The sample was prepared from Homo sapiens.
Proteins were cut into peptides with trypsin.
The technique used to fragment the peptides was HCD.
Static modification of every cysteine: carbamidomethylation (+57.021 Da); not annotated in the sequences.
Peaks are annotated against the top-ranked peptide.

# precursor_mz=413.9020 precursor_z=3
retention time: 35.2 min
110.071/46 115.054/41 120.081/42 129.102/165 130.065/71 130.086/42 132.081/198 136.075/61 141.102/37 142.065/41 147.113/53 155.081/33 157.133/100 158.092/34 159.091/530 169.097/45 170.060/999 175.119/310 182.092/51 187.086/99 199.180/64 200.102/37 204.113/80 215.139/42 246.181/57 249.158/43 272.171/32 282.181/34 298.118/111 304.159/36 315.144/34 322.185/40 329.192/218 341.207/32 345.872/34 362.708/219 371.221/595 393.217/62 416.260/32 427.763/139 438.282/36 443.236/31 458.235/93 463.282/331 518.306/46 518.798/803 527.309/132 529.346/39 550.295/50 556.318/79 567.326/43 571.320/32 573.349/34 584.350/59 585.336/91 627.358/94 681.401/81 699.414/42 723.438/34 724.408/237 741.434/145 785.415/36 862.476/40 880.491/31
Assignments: PA-CO internal = 141.102, y1-NH3 = 158.092, imm. W = 159.091, PA internal = 169.097, y1 = 175.119, QA internal = 200.102, ALP internal = 282.181, b2-NH3 = 298.118, y2 = 304.159, b2 = 315.144, y6-NH3++ = 362.708, y6++ = 371.221, y7++ = 427.763, PALR internal = 438.282, y3-NH3 = 443.236, y8++ = 463.282, y9-H2O++ = 518.306, y9-NH3++ = 518.798, y9++ = 527.309, y4-NH3 = 556.318, PALRE internal = 567.326, y4 = 573.349, y5-NH3 = 627.358, y6-NH3 = 724.408, y6 = 741.434
Top hit: WQALPALRER
Chance of being right: 99%
Also possible: none
Molecular formula: C56H90N18O14; Precursor error: -3.4 ppm; Matched intensity: 55%; Protein: DDB1- and CUL4-associated factor 8 (DCAF8, Q5TAQ9); Position in protein: 152-161